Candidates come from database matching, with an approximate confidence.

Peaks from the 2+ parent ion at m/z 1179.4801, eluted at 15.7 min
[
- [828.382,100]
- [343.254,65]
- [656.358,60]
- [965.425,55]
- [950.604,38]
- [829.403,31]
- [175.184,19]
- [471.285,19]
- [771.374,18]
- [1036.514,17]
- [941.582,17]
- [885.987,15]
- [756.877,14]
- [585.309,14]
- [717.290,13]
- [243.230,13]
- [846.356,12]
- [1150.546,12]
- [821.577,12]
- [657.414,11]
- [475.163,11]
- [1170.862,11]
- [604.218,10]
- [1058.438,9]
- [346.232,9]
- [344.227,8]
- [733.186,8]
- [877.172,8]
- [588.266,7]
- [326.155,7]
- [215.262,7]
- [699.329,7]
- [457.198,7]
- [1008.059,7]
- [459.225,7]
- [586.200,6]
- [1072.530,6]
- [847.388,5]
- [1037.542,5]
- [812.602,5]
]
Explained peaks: y5 585.309 | y6 656.358 | y7 771.374 | y8 828.382 | y11 1150.546 | b6 717.290 | int(ETDE) 475.163
Top hit: IETDEEESC[Carbamidomethyl]DNAHGDANQPAR, probability 90%
Modified residues: carbamidomethylation on C9; Chemical formula: C91H140N30O42S; Calculated monoisotopic mass: 2356.9462 Da; Explained intensity: 32%; Bonds covered: 6 of 20; Residues the ladder does not order: I1-E6, E7-D10, N11-H13, N17-R21

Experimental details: Sample conditions: run type: standard. The peptide ions were fragmented by HCD. Material: synthetic peptides.